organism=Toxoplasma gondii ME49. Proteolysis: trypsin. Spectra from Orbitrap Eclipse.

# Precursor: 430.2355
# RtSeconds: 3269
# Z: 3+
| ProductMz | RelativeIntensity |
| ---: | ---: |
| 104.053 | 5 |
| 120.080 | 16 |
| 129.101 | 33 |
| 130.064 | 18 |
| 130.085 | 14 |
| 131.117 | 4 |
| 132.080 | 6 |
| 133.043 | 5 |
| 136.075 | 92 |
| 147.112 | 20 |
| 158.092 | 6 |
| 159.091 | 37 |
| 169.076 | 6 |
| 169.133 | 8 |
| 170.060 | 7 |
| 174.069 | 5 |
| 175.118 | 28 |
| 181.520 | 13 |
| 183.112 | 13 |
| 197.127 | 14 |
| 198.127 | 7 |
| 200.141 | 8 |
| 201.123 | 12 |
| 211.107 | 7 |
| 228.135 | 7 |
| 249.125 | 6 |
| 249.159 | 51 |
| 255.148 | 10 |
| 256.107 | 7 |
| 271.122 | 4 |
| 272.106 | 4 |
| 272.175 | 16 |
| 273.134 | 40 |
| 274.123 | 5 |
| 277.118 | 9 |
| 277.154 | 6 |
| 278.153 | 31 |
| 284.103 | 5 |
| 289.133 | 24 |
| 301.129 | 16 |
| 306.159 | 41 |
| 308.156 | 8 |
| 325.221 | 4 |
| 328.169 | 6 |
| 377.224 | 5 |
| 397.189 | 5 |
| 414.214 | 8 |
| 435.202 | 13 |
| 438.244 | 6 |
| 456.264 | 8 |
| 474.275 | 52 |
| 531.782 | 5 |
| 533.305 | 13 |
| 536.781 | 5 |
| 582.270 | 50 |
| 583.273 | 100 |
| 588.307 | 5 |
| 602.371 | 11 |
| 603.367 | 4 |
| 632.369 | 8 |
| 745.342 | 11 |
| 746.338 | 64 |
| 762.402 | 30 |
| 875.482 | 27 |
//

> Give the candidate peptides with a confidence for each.
  INWLC[+57.0215]KPVMK [near certain]

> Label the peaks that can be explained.
147.112 → y(1)
278.153 → y(2)
377.224 → y(3)
474.275 → y(4)
602.371 → y(5)
762.402 → y(6)
875.482 → y(7)
438.244 → y(7)++
588.307 → y(9)++
228.135 → b(2)
414.214 → b(3)
129.101 → y(1)-H2O
130.085 → y(1)-NH3
456.264 → y(4)-H2O
211.107 → b(2)-NH3
397.189 → b(3)-NH3
200.141 → a(2)
325.221 → internal KPV
328.169 → internal PVM
104.053 → imm. M
133.043 → imm. C(cam)
159.091 → imm. W